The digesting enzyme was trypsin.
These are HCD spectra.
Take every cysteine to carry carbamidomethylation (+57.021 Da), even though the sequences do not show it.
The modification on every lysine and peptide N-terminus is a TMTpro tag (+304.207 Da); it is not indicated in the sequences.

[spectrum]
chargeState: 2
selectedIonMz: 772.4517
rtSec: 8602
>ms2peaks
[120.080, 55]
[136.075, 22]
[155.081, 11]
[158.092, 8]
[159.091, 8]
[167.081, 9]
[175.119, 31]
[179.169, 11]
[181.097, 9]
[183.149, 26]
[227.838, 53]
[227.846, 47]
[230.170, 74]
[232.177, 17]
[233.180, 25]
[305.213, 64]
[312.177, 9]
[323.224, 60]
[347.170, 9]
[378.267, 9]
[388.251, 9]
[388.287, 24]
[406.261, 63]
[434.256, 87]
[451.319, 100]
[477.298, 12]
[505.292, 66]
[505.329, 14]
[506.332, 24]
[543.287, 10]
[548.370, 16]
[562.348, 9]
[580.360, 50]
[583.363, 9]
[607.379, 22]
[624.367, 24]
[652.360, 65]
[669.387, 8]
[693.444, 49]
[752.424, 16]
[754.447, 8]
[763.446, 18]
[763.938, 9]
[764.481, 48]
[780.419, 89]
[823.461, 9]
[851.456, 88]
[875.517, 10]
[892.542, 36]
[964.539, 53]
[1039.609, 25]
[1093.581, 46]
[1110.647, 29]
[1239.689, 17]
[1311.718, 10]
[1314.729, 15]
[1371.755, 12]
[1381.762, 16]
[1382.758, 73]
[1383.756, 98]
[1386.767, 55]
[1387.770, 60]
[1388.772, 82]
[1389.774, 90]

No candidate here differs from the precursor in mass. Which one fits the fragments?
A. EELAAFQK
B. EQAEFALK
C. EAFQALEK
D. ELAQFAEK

Answer: C, EAFQALEK.

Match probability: 99%
Peaks accounted for: 451.319: y1+ | 780.419: b4+ | 851.456: b5+ | 434.256: b1+ | 505.292: b2+ | 652.360: b3+ | 305.213: intact tag | 406.261: a1+ | 120.080: F immonium | 964.539: b6+ | 580.360: y2+ | 693.444: y3+ | 764.481: y4+ | 1093.581: b7+ | 892.542: y5+ | 1110.647: y7+ | 1039.609: y6+ | 624.367: a3+ | 763.446: parent-H2O++ | 752.424: a4+ | 477.298: a2+ | 875.517: y5-NH3+ | 562.348: y2-H2O+ | 347.170: int AFQ | 763.938: parent-NH3++ | 823.461: a5+